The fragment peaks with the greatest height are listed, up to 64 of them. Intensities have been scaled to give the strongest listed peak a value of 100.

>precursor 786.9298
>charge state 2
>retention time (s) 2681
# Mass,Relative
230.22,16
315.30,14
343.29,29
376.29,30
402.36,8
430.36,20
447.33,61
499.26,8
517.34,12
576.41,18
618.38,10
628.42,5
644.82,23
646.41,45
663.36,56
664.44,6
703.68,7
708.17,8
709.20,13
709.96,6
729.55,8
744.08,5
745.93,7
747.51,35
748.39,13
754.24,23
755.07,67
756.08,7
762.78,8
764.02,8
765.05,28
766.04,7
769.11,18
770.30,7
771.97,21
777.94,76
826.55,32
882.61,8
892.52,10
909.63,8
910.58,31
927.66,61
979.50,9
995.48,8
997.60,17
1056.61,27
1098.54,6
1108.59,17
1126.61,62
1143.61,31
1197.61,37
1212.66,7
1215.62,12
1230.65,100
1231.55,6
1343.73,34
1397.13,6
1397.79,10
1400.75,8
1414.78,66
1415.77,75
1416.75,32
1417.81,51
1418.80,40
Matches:
1. [TMT6plex]-LSSETYSQ[Deamidated]AK[TMT6plex]: 99%
Error: +0.1 ppm
Intensity explained: 60%
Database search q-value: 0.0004
Source protein: RNA cytosine C(5)-methyltransferase NSUN2 (NSUN2, Q08J23)
Position in protein: 641-650
Observed mass: 1571.845 Da
Fragment annotation: 1230.65: y9+; 777.94: p-H2O++; 1126.61: b8+; 447.33: y2+; 927.66: y6+; 663.36: y4+; 646.41: b4+; 1197.61: b9+; 747.51: b5+; 826.55: y5+; 910.58: b6+; 1143.61: y8+; 376.29: y1+; 343.29: b1+; 1056.61: y7+; 430.36: b2+; 576.41: y3+; 997.60: b7+; 1108.59: b8-H2O+; 315.30: a1+; 748.39: b5+ iso1; 517.34: b3+; 892.52: b6-H2O+; 618.38: a4+; 979.50: b7-H2O+; 729.55: b5-H2O+; 402.36: a2+; 882.61: a6+; 499.26: b3-H2O+; 909.63: y6-H2O+; 1212.66: y9-H2O+; 1231.55: y9+ iso1; 1098.54: a8+; 664.44: y4+ iso1; 628.42: b4-H2O+

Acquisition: Sample origin: Homo sapiens. The sample: run type: fraction series; strain: Jurkat; material: cells; health: T-cell acute lymphoblastic leukemia cell line; time: 4 hours; tmt channels: vehicle (DMSO) x3, ALV1 1 µM, ALV2 1 µM; fraction: 22. Proteins were subjected to digestion with trypsin. Acquired on Orbitrap Fusion Lumos with CID. Expect fragment mass errors of up to 0.5 m/z.